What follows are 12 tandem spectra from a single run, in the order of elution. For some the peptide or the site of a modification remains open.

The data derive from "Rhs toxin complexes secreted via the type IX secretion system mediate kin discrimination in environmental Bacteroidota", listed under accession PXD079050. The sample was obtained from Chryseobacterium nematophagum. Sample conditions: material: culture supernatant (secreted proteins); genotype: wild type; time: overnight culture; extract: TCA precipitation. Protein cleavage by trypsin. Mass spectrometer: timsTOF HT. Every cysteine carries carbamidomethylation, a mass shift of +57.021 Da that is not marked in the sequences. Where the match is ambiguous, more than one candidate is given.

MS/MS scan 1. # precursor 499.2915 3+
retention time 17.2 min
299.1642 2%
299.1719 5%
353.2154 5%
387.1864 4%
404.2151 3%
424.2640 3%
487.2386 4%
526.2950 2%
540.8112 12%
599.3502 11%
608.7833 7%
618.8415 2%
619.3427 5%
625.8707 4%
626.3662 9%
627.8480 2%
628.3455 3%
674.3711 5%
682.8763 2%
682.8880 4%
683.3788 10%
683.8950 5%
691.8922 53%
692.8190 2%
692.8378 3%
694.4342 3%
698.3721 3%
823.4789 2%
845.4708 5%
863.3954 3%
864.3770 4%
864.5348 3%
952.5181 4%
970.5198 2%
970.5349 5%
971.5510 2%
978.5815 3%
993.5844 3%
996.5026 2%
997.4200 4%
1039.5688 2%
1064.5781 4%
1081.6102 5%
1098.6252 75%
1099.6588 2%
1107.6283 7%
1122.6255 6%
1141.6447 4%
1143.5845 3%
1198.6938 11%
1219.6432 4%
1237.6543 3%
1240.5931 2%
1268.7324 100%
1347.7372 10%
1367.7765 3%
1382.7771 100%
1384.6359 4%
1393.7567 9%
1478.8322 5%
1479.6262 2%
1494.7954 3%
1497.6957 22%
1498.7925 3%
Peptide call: LNAVPRPSKKEEK
Match probability: 90%
Could also be: nothing close
Explained peaks: 1268.73 y11 | 1382.78 y12 | 1098.63 y9 | 691.89 y12++ | 540.81 y9-H2O++ | 599.35 y10++ | 683.38 y12-NH3++ | 1081.61 y9-NH3 | 845.47 y7 | 299.17 b3 | 682.89 y12-H2O++ | 625.87 y11-H2O++ | 387.19 y3-H2O | 694.43 int(PRPSKK) | 424.26 int(AVPR)

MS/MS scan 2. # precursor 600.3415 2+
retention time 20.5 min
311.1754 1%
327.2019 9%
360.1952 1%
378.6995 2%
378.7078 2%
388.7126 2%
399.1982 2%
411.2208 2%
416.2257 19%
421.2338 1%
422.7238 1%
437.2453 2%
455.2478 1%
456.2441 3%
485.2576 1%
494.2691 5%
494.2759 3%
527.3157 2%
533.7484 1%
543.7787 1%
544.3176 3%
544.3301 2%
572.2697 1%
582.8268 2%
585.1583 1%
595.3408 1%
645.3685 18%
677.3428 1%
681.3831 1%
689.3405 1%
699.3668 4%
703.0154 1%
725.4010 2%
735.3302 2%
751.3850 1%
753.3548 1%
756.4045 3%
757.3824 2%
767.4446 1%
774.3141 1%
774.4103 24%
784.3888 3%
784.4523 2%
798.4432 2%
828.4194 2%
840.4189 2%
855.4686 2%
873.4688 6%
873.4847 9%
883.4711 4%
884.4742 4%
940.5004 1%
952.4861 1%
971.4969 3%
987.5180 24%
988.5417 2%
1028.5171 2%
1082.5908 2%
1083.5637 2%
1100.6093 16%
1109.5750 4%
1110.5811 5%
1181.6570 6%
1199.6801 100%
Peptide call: VLNVETKPGSR
Match probability: 99%
Could also be: nothing close
Explained peaks: 1199.68 precursor | 987.52 y9 | 774.41 y7 | 416.23 y4 | 645.37 y6 | 1100.61 y10 | 873.48 y8 | 327.20 b3 | 494.27 y9++ | 756.40 y7-H2O | 456.24 int(LNVE) | 544.32 y5 | 378.70 y7-H2O++ | 1083.56 y10-NH3 | 1082.59 y10-H2O | 784.45 b7 | 437.25 y8++ | 399.20 y4-NH3 | 757.38 y7-NH3 | 855.47 y8-H2O | 767.44 b7-NH3 | 485.26 y9-H2O++

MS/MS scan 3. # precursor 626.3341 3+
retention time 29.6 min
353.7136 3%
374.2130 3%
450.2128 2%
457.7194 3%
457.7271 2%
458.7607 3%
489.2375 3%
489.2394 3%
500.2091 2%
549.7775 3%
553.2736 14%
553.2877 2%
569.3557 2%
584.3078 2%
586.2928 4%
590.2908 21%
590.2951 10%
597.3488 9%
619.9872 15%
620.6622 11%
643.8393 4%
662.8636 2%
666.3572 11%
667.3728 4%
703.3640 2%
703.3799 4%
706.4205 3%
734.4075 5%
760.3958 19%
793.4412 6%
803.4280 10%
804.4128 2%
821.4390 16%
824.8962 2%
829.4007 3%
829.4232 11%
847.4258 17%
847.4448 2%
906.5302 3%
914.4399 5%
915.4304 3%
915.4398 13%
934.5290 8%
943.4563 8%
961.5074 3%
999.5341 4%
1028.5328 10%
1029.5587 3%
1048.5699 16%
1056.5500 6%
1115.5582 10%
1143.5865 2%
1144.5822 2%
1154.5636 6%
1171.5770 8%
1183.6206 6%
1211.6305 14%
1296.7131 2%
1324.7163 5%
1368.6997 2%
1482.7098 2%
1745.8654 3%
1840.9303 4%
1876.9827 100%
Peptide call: GRVIGNHSINYLGGYTR
Match probability: 90%
Could also be: nothing close
Explained peaks: 1876.98 precursor | 1048.57 b10 | 821.44 b8 | 1211.63 b11 | 553.27 y5 | 666.36 y6 | 620.66 precursor-NH3+++ | 829.42 y7 | 803.43 b8-H2O | 597.35 b6 | 934.53 b9 | 943.46 y8 | 1056.55 y9 | 793.44 a8 | 1324.72 b12 | 734.41 b7 | 906.53 a9 | 458.76 b9-H2O++ | 1144.58 y10 isotope | 1296.71 a12 | 804.41 b8-NH3 | 662.86 b12++ | 1143.59 y10 | 569.36 a6

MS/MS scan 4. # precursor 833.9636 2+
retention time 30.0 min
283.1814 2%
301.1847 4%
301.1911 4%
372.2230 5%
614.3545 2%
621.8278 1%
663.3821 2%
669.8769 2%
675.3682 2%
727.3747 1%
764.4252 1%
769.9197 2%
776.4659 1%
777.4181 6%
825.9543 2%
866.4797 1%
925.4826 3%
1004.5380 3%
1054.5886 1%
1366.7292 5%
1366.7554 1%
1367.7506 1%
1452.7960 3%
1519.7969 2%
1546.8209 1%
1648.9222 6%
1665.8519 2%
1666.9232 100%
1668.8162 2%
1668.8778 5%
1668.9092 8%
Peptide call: ITNATLKFDYKAPGK
Match probability: 99%
Could also be: nothing close
Explained peaks: 1666.92 precursor | 777.42 y14++ | 1366.73 b12 | 372.22 y4 | 301.18 y3 | 925.48 y8 | 1004.54 b9 | 1452.80 y13 | 675.37 b12-NH3++ | 614.35 b6 | 669.88 y12++ | 663.38 y6

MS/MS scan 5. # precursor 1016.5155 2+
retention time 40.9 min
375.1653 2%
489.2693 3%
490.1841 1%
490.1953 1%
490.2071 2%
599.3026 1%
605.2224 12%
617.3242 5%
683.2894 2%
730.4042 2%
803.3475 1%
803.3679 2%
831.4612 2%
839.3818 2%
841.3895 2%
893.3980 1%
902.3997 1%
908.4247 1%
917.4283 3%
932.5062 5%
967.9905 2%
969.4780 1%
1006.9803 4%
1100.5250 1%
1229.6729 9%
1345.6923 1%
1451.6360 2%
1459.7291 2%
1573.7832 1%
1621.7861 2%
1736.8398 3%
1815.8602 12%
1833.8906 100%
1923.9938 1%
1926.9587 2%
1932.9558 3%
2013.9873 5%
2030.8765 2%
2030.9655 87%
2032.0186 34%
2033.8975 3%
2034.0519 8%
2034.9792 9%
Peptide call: VVPYNDDPSITTIQDINK
Match probability: 99%
Could also be: nothing close
Explained peaks: 1833.89 y16 | 2032.02 precursor | 1815.86 y16-H2O | 605.22 int(PYNDD) | 1229.67 y11 | 617.32 y5 | 932.51 y8 | 1932.96 y17 | 1736.84 y15 | 489.27 y4 | 375.17 int(PYN) | 730.40 y6 | 1459.73 y13 | 831.46 y7 | 1100.53 b10 | 803.35 b7 | 490.20 int(PYND) | 1573.78 y14

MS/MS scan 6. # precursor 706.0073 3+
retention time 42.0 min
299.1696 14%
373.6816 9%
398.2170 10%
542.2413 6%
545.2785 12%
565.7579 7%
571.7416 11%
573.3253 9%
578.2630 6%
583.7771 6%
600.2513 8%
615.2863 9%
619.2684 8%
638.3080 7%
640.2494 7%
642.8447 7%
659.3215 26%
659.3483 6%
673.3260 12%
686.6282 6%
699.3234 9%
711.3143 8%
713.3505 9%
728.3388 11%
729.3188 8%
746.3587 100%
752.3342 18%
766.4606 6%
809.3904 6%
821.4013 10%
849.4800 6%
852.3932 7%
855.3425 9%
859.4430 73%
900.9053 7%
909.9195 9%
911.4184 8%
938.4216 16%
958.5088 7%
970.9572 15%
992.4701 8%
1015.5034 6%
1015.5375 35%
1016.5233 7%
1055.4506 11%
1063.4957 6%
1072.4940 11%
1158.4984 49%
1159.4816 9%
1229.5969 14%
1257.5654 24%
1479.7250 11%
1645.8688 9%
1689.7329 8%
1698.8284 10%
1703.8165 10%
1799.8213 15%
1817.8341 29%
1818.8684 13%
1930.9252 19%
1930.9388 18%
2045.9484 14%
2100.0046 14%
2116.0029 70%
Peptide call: ANINSHDWYGVLSNFNHK
Match probability: 99%
Could also be: nothing close
Explained peaks: 746.36 y6 | 859.44 y7 | 2116.00 precursor | 1158.50 b10 | 1015.54 y9 | 1817.83 y15 | 659.32 y5 | 1257.57 b11 | 1930.93 y16 | 752.33 b7 | 938.42 b8 | 1799.82 y15-H2O | 299.17 b3 | 545.28 y4 | 728.34 y6-H2O | 1479.73 y12 | 1703.82 y14 | 398.22 y3 | 373.68 y6++ | 729.32 y6-NH3 | 852.39 y14++ | 958.51 y8 | 900.91 y15-NH3++ | 542.24 b9-H2O++

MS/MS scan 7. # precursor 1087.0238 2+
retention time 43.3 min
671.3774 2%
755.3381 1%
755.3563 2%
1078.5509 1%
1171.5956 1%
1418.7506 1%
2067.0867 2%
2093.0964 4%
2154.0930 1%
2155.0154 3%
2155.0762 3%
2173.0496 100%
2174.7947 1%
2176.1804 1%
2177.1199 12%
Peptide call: HETKLDDYLNTGDLTFYK
Match probability: 60%
Could also be: nothing close
Explained peaks: 2173.05 precursor | 671.38 y5 | 1171.60 y10

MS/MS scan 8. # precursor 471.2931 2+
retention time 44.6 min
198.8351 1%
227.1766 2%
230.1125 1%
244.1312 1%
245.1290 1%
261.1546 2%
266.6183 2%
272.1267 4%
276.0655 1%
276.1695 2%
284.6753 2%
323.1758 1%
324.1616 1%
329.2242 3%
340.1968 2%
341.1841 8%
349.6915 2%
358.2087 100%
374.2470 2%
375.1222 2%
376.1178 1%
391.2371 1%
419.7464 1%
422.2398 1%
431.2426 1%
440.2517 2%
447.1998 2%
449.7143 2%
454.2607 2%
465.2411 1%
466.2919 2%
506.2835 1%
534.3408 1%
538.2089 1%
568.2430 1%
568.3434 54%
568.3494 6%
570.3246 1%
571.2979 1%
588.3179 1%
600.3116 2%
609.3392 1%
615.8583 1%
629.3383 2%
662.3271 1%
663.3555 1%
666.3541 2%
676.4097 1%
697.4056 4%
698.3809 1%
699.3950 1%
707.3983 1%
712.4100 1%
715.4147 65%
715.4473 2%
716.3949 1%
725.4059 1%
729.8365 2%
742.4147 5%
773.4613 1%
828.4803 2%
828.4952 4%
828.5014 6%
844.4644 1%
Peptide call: LLFPIPNK
Match probability: 99%
Could also be: nothing close
Explained peaks: 358.21 y3 | 715.41 y6 | 568.34 y5 | 341.18 y3-NH3 | 828.50 y7 | 261.15 y2 | 340.20 y3-H2O | 374.25 b3 | 454.26 y4-NH3 | 227.18 b2 | 284.68 y5++ | 349.69 y6-NH3++ | 244.13 y2-NH3 | 698.38 y6-NH3 | 245.13 int(FP) | 422.24 int(PIPN)

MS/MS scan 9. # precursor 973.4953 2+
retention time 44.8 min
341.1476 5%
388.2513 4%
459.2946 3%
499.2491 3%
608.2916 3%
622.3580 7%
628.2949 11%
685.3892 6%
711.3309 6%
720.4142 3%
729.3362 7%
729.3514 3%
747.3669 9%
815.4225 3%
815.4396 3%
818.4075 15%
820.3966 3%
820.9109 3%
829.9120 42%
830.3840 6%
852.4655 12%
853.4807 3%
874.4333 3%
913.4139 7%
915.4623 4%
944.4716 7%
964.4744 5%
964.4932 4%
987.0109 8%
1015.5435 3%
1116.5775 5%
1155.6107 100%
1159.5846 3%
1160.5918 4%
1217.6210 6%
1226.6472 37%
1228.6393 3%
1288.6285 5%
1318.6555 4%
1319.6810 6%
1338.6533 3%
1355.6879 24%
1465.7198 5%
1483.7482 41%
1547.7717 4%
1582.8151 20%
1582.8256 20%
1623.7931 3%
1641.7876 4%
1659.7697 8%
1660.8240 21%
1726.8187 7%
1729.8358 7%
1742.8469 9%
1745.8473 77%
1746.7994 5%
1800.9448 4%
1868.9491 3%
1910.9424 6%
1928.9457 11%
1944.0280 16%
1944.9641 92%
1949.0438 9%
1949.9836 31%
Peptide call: TVSPNETTTYMVYAIGAK
Match probability: 90%
Could also be: nothing close
Explained peaks: 1745.85 y16 | 829.91 y15++ | 852.47 y8 | 628.29 b6 | 729.34 b7 | 913.41 b9-H2O | 622.36 y6 | 1217.62 y11 | 830.38 b8 | 711.33 b7-H2O | 1116.58 y10 | 964.47 precursor-H2O++ | 341.15 int(PNE) | 1641.79 y15-NH3 | 388.25 y4 | 1318.66 y12 | 820.91 y15-H2O++ | 459.29 y5 | 499.25 b5 | 1015.54 y9

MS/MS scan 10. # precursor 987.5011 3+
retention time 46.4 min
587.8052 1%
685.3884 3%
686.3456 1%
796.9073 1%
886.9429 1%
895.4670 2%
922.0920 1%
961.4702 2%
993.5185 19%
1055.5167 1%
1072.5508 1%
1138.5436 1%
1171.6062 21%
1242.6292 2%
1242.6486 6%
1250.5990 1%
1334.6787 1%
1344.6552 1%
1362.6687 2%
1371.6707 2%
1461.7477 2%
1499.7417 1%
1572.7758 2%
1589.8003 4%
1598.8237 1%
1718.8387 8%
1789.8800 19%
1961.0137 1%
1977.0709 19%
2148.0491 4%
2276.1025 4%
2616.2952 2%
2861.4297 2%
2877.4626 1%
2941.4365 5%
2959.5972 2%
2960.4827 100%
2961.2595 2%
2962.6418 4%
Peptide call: FPDAEGNIKNYIVQEAPIM[Oxidation]EPELQAK
Match probability: 90%
Could also be: nothing close
Explained peaks: 2960.48 precursor | 1171.61 y10 | 1789.88 b16 | 1718.84 b15 | 1242.65 y11 | 2276.10 b20 | 1589.80 b14 | 685.39 y6 | 1362.67 b12 | 1461.75 b13 | 1371.67 y12 | 1572.78 b14-NH3 | 961.47 y8 | 1334.68 a12 | 1138.54 b20++ | 1344.66 b12-H2O | 1499.74 y13 | 886.94 b16-NH3++ | 1598.82 y14 | 686.35 y12++

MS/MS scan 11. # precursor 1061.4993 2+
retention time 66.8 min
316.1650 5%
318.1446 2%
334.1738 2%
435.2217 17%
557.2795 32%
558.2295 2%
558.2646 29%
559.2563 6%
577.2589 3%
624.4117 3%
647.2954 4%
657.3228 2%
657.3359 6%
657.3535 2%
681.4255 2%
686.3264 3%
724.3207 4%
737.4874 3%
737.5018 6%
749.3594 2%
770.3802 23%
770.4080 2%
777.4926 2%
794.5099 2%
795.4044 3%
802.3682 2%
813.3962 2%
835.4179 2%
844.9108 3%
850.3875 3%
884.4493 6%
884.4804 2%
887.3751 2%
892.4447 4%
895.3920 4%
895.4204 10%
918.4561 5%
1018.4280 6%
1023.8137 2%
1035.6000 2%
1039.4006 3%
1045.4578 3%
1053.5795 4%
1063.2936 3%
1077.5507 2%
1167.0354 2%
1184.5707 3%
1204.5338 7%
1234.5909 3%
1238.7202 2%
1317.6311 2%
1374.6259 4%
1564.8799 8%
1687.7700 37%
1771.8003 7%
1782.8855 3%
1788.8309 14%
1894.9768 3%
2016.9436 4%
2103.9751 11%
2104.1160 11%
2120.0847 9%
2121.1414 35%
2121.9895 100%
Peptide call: FSVTPDTGISVMYFDEWK
Match probability: 99%
Could also be: nothing close
Explained peaks: 1687.77 y14 | 435.22 b4 | 1788.83 y15 | 1204.53 y9 | 1771.80 b16-H2O | 559.26 y4-H2O | 1018.43 y7 | 918.46 b9 | 316.17 b3-H2O | 724.32 y5 | 1374.63 y11 | 647.30 b6 | 577.26 y4 | 318.14 int(SVM) | 334.17 b3 | 1317.63 y10
Apparently also in the isolation window: IIILGNLGGSNWINVPNNGR (2+), giving 557.28 y5 | 737.49 b7 | 794.51 b8 | 1564.88 b15 | 1894.98 y18

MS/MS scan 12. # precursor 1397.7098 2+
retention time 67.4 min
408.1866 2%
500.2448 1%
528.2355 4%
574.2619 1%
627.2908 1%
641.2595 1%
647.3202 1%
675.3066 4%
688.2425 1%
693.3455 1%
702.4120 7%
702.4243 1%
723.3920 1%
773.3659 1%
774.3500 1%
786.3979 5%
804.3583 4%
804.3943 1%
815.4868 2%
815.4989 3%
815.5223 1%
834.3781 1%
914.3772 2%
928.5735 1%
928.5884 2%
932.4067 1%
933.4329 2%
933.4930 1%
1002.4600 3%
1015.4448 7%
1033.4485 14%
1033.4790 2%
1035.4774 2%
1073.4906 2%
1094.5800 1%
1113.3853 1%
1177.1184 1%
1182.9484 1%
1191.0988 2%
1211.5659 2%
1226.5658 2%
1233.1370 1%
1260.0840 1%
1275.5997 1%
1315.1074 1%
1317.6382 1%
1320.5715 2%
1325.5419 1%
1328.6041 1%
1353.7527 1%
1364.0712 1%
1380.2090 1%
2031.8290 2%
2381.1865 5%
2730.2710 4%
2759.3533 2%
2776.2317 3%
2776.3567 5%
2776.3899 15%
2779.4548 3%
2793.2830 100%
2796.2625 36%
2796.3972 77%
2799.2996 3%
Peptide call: ENAVNFEQTPGQQFEFLIQNSLLK
Match probability: 90%
Could also be: nothing close
Explained peaks: 1033.45 b9 | 1015.44 b9-H2O | 702.41 y6 | 2381.19 y20 | 528.24 b5 | 804.36 b7 | 675.31 b6 | 815.50 y7 | 928.59 y8 | 1191.10 y20++ | 500.24 a5 | 932.41 b8